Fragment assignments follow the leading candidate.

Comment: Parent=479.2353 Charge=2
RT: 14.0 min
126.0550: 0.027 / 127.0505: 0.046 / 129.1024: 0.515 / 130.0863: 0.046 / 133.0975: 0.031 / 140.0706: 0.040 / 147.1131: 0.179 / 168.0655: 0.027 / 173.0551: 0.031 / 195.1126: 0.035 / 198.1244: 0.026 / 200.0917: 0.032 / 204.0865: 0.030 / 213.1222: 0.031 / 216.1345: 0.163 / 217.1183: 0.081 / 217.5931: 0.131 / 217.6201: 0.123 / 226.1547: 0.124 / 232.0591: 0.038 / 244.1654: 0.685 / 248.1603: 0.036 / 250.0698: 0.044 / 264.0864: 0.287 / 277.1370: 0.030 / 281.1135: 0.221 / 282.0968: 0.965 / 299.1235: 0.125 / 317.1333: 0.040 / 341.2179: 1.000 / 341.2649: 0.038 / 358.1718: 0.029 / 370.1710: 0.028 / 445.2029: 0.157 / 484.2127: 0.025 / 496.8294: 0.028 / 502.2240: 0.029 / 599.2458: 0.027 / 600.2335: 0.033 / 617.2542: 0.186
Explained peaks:
| m/z | ion |
|---|---|
| 147.1131 | y1 +K |
| 244.1654 | y2 +P |
| 341.2179 | y3 +P |
| 173.0551 | b2 +GD |
| 502.2240 | b5 +SKN |
| 617.2542 | b6 +D |
| 129.1024 | y1-H2O |
| 130.0863 | y1-NH3 |
| 226.1547 | y2-H2O |
| 277.1370 | y5-NH3 2+ |
| 370.1710 | b4-H2O |
| 484.2127 | b5-H2O |
| 599.2458 | b6-H2O |
| 600.2335 | b6-NH3 |
| 358.1718 | internal KND |
| 445.2029 | internal DSKN |
Best candidate: GDSKNDPPK - 99%
Calculated mass: 956.4563 Da | Bond coverage: 5 of 8 | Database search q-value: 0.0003 | Measured neutral mass: 956.456 Da

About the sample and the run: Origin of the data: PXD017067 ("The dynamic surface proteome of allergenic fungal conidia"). The study profiles surface-exposed and secreted proteins of allergenic fungal conidia by trypsin shaving, comparing the Aspergillus fumigatus surface proteome across growth temperatures and germination stages, and extends the comparison to Alternaria alternata, Penicillium rubens and Cladosporium herbarum. Sample conditions: organism: Alternaria alternata; material: resting conidia. Proteolysis: trypsin. The measurements were made on Q Exactive.